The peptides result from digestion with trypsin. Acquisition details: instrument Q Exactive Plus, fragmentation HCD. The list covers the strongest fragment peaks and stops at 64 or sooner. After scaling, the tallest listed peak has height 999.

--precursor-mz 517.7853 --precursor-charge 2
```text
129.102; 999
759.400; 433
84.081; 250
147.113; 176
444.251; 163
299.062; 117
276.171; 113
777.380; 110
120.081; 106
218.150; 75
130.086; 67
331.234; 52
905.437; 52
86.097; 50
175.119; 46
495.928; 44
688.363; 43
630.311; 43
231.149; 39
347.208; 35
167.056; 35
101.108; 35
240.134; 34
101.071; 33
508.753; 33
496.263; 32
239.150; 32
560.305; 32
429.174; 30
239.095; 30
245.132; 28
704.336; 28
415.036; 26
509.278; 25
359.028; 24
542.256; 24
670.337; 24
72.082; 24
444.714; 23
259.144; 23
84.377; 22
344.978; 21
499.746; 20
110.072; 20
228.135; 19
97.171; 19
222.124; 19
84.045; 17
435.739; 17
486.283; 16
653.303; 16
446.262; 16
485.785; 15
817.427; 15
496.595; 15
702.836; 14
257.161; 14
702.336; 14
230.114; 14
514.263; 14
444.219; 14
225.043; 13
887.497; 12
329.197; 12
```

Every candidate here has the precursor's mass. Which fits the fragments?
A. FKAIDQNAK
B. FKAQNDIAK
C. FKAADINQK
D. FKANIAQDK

Which one? B, FKAQNDIAK. b and y ions that find a matching peak: 9 for A, 13 for B, 7 for C and 7 for D.

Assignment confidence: 99%
Ions assigned: y1 at 147.11; y2 at 218.15; y3 at 331.23; y4 at 446.26; y5 at 560.31; y6 at 688.36; y7 at 759.40; y8 at 887.50; y8²⁺ at 444.25; b2 at 276.17; b3 at 347.21; b6 at 704.34; b7 at 817.43; y1-H2O at 129.10; y1-NH3 at 130.09; y8-NH3²⁺ at 435.74; b2-NH3 at 259.14; b3-H2O at 329.20; int AQND at 429.17; Imm-Q-NH3 at 84.05; Imm-K-NH3 at 84.08; Imm-L/I at 86.10; Imm-Q at 101.07; Imm-K at 101.11; Imm-F at 120.08